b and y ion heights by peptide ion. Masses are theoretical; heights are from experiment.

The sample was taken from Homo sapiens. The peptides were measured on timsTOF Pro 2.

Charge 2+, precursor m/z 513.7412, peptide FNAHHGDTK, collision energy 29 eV
248.160 88 y2
262.119 32 b2
333.156 49 b3
420.209 56 y4
470.215 66 b4
557.268 100 y5
607.274 45 b5
664.295 29 b6
694.327 73 y6
765.364 51 y7
779.322 68 b7
879.407 33 y8

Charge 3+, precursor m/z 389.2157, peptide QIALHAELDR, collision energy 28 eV
290.146 7 y2
370.688 82 y6^2+
403.230 20 y3
427.230 42 y7^2+
462.749 60 y8^2+
532.273 55 y4
603.310 100 y5
740.369 17 y6
853.453 26 y7

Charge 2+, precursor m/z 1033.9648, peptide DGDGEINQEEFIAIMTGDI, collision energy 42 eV
405.198 52 y4
474.147 100 b5
536.238 100 y5
720.360 70 y7
1234.486 27 b11

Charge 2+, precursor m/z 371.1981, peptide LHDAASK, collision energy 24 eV
234.145 40 y2
251.150 30 b2
305.182 39 y3
366.177 47 b3
376.219 35 y4
437.214 52 b4
491.246 100 y5
508.251 10 b5
628.305 39 y6

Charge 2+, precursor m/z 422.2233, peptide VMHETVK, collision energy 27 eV
347.229 96 y3
368.175 28 b3
476.271 90 y4
497.218 15 b4
598.265 50 b5
613.330 100 y5
697.334 9 b6
744.371 56 y6

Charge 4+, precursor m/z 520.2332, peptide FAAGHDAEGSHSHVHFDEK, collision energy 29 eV
219.113 29 b2
276.155 71 y2
290.150 20 b3
300.132 56 b6^2+
338.158 17 y5^2+
347.171 7 b4
387.693 17 y6^2+
391.182 58 y3
400.172 19 b8^2+
456.222 42 y7^2+
484.230 26 b5
499.738 25 y8^2+
538.251 96 y4
540.728 3 b11^2+
568.268 19 y9^2+
584.244 16 b12^2+
599.257 37 b6
611.784 19 y10^2+
640.294 26 y11^2+
652.774 16 b13^2+
670.294 20 b7
675.310 84 y5
702.308 19 b14^2+
704.816 18 y12^2+
740.334 35 y13^2+
770.837 14 b15^2+
774.378 40 y6
797.848 100 y14^2+
799.337 12 b8
844.372 4 b16^2+
866.377 12 y15^2+
894.888 33 y16^2+
901.885 38 b17^2+
911.437 35 y7
930.406 9 y17^2+
943.390 6 b10
998.469 29 y8
1135.528 3 y9
1167.481 12 b12

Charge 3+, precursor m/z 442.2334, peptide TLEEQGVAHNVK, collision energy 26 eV
215.139 79 b2
246.181 39 y2
334.198 66 y6^2+
344.182 42 b3
360.224 61 y3
362.709 49 y7^2+
426.738 52 y8^2+
491.259 48 y9^2+
497.283 41 y4
555.781 42 y10^2+
568.320 100 y5
612.323 22 y11^2+
658.304 10 b6
667.389 10 y6
724.410 88 y7
852.469 23 y8
981.511 9 y9